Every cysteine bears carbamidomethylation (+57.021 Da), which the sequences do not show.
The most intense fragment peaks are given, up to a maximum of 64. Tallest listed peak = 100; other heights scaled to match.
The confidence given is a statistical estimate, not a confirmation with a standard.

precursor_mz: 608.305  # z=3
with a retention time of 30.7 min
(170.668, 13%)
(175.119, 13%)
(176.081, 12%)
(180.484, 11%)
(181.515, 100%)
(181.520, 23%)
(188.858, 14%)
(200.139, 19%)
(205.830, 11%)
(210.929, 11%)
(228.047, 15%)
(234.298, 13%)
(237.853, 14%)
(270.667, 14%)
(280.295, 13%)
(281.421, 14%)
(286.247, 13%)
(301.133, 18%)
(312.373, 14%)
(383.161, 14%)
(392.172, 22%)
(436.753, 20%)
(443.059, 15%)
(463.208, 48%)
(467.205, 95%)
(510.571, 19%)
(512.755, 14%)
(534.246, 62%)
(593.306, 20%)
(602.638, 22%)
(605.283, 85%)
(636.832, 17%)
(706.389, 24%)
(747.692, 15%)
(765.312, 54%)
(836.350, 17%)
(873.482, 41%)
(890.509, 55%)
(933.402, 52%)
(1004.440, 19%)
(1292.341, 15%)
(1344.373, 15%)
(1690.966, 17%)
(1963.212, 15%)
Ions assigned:
175.119: y1
392.172: y3
463.208: y4
534.246: y5
605.283: y6
765.312: y7
383.161: y7^2
836.350: y8
933.402: y9
467.205: y9^2
1004.440: y10
593.306: b5
706.389: b6
890.509: b8
873.482: b8-17
436.753: b8-18^2
200.139: a2
Possible peptides:
- QVVEHIIAPACAAAGCR - high, 99%
Molecular formula: C76H127N25O23S2
Monoisotopic mass: 1821.8978 Da
Explained intensity: 58%
Bonds covered: 11 of 16
Organism: Chlamydomonas reinhardtii
Residues the ladder does not order: Q1-H5, G15-C16

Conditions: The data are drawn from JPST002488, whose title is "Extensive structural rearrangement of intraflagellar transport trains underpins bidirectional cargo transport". Organism(s): Chlamydomonas reinhardtii. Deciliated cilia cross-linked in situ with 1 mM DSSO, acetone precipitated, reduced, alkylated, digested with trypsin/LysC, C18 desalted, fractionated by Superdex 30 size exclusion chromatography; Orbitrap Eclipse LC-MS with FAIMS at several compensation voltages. Recorded for this sample: strain: CC-4422 (dhc1b-3, mt+); genotype: dhc1b-3 temperature-sensitive dynein-2 heavy chain mutant; material: cilia; treatment: 34 °C for 10 hours, in situ DSSO cross-linking; medium: Tris-acetate-phosphate (TAP); extract: DSSO cross-linked peptides, size exclusion chromatography fraction; fraction: SEC C4. The protease used was trypsin. Instrument of acquisition: Orbitrap Eclipse.